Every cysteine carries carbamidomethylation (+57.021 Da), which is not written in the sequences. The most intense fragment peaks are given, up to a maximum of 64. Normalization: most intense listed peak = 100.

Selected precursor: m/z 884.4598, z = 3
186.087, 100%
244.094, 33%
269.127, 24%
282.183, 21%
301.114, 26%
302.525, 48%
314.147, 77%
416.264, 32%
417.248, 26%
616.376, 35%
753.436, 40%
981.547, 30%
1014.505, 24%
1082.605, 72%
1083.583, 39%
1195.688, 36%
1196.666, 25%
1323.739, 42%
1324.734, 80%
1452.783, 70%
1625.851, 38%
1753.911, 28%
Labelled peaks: 416.264 = y3; 616.376 = y5; 753.436 = y6; 981.547 = y8; 1082.605 = y9; 1195.688 = y10; 1323.739 = y12; 1452.783 = y13; 1753.911 = y16; 1083.583 = y20++; 186.087 = b2; 314.147 = b3; 244.094 = int(QD); 301.114 = int(QDG)
Peptide matches:
1. NAQDGISVIQ[+0.9840]TAEGALTEVHSILQR - possible

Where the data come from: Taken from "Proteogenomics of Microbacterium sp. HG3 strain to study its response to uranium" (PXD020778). The sample comes from Microbacterium sp. The sample: strain: HG3. Proteins were cut into peptides with trypsin. The mass spectrometer used for acquisition was Q Exactive HF.